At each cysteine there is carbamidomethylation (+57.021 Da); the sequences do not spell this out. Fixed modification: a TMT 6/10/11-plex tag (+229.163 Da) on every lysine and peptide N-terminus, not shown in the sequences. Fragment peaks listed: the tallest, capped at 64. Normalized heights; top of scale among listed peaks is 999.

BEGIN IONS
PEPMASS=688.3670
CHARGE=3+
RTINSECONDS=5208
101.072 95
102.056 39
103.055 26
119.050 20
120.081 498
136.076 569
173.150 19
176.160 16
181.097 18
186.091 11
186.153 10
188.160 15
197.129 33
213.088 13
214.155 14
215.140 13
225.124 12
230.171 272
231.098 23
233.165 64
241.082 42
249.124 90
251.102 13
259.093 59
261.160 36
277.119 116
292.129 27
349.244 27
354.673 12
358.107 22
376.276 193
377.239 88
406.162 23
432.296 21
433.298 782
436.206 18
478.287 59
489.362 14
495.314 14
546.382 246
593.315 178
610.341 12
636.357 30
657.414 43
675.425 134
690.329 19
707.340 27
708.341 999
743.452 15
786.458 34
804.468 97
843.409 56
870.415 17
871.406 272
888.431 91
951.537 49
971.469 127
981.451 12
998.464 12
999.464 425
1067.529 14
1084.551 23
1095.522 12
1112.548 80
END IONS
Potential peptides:
* FTDDYQLFEELGK, probability 99%
Mods: only the fixed ones | Elemental formula: C90[13C]8H145N17[15N]2O29 | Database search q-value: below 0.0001 | Organism: Mus musculus | Precursor neutral mass: 2062.079 Da | Residues whose order the peaks leave open: none
Fragment assignments: b4 = 708.341; y2 = 433.298; Imm-Y = 136.076; Imm-F = 120.081; b6 = 999.464; whole tag = 230.171; b5 = 871.406; y3 = 546.382; y1 = 376.276; b3 = 593.315; y4 = 675.425; a6 = 971.469; FE internal = 277.119; y5 = 804.468; Imm-Q = 101.072; FE-CO internal = 249.124; b1 = 377.239; b7 = 1112.548; LF-CO internal = 233.165; b2 = 478.287; EE internal = 259.093; a5 = 843.409; y6 = 951.537; y4-H2O = 657.414; EE-H2O internal = 241.082; Imm-E = 102.056; LF internal = 261.160; y5-H2O = 786.458; YQ internal = 292.129; a1 = 349.244; EE-CO internal = 231.098; a7 = 1084.551; FEE internal = 406.162; b4-H2O = 690.329; b6-H2O = 981.451; b7-NH3 = 1095.522

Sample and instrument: The sample analysed here came from Mus musculus. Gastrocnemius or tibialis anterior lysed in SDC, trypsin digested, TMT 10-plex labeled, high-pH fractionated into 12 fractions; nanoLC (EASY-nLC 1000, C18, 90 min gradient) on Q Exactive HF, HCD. Conditions of this sample: material: skeletal muscle. Enzyme: trypsin. Data acquired on Q Exactive HF.